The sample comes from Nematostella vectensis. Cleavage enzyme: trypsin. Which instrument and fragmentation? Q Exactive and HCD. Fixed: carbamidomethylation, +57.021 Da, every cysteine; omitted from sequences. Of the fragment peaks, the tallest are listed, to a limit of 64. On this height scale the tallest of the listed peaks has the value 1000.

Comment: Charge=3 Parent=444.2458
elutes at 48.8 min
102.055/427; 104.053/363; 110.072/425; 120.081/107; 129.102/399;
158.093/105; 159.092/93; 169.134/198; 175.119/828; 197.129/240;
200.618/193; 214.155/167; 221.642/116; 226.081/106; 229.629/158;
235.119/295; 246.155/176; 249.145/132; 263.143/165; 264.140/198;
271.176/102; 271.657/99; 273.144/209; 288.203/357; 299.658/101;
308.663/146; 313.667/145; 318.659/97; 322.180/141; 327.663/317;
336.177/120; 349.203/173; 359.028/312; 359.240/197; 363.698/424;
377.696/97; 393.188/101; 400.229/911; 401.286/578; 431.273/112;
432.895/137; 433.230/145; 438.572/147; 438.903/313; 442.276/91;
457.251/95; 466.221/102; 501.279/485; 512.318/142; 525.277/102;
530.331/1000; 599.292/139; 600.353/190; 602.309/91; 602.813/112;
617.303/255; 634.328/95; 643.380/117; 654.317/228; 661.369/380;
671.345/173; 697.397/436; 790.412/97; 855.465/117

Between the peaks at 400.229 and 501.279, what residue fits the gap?
A residue mass of 101.048, that of threonine (T), matches the observed gap of 101.050.

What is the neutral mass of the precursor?
Neutral mass = 3 × (m/z − 1.00728) = 1329.716 Da.

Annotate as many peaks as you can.
175.119 y1
400.229 y3
200.618 y3++
501.279 y4
697.397 y6
349.203 y6++
855.465 y8
634.328 b6
158.093 y1-NH3
322.180 b3-NH3
229.629 b4-H2O++
273.144 b5-H2O++
617.303 b6-NH3
308.663 b6-H2O++
457.251 b9-H2O++
214.155 a2
438.572 prec-NH3+++
393.188 PHSA internal
110.072 immonium H

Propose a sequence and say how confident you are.
QLPHSAPVTPQR
Reliability: very strong

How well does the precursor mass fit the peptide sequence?
Compared with the calculated m/z (444.2457), the error amounts to +0.2 ppm.